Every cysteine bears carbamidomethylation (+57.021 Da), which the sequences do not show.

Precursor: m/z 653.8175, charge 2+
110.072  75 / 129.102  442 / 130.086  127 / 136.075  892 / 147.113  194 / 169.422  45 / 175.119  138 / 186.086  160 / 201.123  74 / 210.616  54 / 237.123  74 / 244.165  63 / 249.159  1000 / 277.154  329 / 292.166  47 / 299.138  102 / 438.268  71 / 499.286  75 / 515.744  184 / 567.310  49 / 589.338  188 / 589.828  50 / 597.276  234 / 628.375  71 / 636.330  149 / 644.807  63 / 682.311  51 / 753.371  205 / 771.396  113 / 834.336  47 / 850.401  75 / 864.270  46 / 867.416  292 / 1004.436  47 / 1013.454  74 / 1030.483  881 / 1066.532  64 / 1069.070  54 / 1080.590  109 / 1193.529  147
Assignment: LYYNGEEYKK, probability 99%
Molecular formula: C61H87N13O19
Bond coverage: 7 of 9
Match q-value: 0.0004
Protein match: Thioredoxin domain-containing protein (AXG93_1862s1200, A0A176W924)
Residues: 101-110
Species: Marchantia polymorpha
Observed mass: 1305.620 Da
Residues whose order the peaks leave open: G5-E6, Y8-K9
Fragment ions:
y1	147.113
y3	438.268
y4	567.310
y6	753.371
y7	867.416
y8	1030.483
y8^2	515.744
y9	1193.529
y9^2	597.276
b2	277.154
y1-H2O	129.102
y1-NH3	130.086
y7-NH3	850.401
y8-NH3	1013.454
a2	249.159
precursor-H2O^2	644.807
int YK	292.166
Imm-Y	136.075

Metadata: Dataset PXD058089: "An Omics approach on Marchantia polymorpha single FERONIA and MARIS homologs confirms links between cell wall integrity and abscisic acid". The sample originates from Marchantia polymorpha. Conditions of this sample: run type: fraction series; material: thallus with rhizoids; pooled conditions: Tak-1, Tak-2, Mpfer-1, Mpmri-1; extract: strong cation exchange fractionation; fraction: SCX fraction 7. The peptides result from digestion with trypsin. Note that the data were acquired on Q Exactive Plus with HCD fragmentation.